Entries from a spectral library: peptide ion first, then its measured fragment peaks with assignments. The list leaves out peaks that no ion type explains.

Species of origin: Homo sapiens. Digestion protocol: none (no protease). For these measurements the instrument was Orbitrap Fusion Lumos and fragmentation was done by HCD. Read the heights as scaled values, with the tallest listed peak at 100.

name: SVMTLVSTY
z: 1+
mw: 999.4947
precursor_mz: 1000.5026
data:
- [159.113, 19, "a2"]
- [187.108, 32, "b2"]
- [314.207, 9, "int. TLV"]
- [318.148, 26, "b3"]
- [328.169, 34, "int. MTL-H2O"]
- [346.179, 17, "int. MTL"]
- [401.185, 100, "b4-H2O"]
- [419.195, 52, "b4"]
- [445.247, 12, "int. VMTL"]
- [504.285, 15, "a5"]
- [514.269, 77, "b5-H2O"]
- [532.280, 27, "b5"]
- [613.337, 11, "b6-H2O"]
Probability: 99%

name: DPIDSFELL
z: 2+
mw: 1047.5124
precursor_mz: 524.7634
data:
- [120.081, 22, "imm. F"]
- [132.102, 100, "y1"]
- [183.149, 15, "int. PI-CO"]
- [211.144, 11, "int. PI"]
- [245.186, 35, "y2"]
- [277.119, 8, "int. FE"]
- [326.171, 43, "b3"]
- [364.150, 11, "int. SFE"]
- [413.203, 8, "a4"]
- [441.198, 25, "b4"]
- [510.218, 10, "b5-H2O"]
- [528.229, 28, "b5"]
- [560.269, 10, "int. PIDSF"]
- [647.304, 11, "a6"]
- [657.289, 32, "b6-H2O"]
- [675.297, 29, "b6"]
- [786.329, 15, "b7-H2O"]
- [804.341, 73, "b7"]
- [899.418, 10, "b8-H2O"]
- [917.427, 14, "b8"]
Probability: 99%

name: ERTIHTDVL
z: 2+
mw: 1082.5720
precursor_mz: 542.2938
data:
- [110.071, 4, "imm. H"]
- [132.102, 5, "y1"]
- [189.087, 3, "int. TD-CO"]
- [217.082, 3, "int. TD"]
- [231.170, 4, "y2"]
- [239.114, 3, "int. HT"]
- [319.174, 10, "b5++"]
- [369.189, 4, "b3-H2O"]
- [369.698, 8, "b6++"]
- [418.207, 20, "b7-H2O++"]
- [427.212, 100, "b7++"]
- [467.741, 5, "b8-H2O++"]
- [476.746, 26, "b8++"]
- [500.284, 5, "b4"]
- [533.289, 12, "precursor-H2O++"]
- [637.342, 13, "b5"]
- [853.417, 11, "b7"]
Probability: 99%